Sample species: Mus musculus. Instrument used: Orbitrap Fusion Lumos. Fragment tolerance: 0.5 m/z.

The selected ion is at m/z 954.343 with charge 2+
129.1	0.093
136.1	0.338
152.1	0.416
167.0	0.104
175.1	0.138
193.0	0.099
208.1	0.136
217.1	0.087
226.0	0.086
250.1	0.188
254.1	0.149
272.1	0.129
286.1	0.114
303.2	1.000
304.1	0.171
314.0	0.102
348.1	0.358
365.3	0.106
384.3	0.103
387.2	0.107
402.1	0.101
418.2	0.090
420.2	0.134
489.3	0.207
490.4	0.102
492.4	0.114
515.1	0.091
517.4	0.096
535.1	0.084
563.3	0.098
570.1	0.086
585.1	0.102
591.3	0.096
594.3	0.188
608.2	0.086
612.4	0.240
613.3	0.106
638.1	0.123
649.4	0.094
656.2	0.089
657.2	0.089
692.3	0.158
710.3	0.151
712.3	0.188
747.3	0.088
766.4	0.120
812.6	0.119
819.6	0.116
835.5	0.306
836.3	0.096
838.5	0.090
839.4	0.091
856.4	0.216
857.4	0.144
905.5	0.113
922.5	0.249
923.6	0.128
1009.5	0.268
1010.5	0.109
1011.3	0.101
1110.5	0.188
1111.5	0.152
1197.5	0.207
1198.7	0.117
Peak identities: 303.2 [y2+], 418.2 [y3+], 489.3 [y4+], 835.5 [y8+], 922.5 [y9+], 1009.5 [y10+], 1110.5 [y11+], 1197.5 [y12+], 175.1 [a2+ or y1+], 905.5 [precursor-H3PO4++], 836.3 [y8+ iso1], 923.6 [y9+ iso1], 1010.5 [y10+ iso1], 1111.5 [y11+ iso1], 1198.7 [y12+ iso1]
Interpretation: SDDES[Phospho]PSTSSGSSDADQR
Estimated probability: 0.75
Alternative assignments: S[Phospho]DDESPSTSSGSSDADQR 0.20
Source protein: Ubiquitin-conjugating enzyme E2 E3 (Ube2e3, P52483) | Position in protein: 8-25 | Measured neutral mass: 1906.671 Da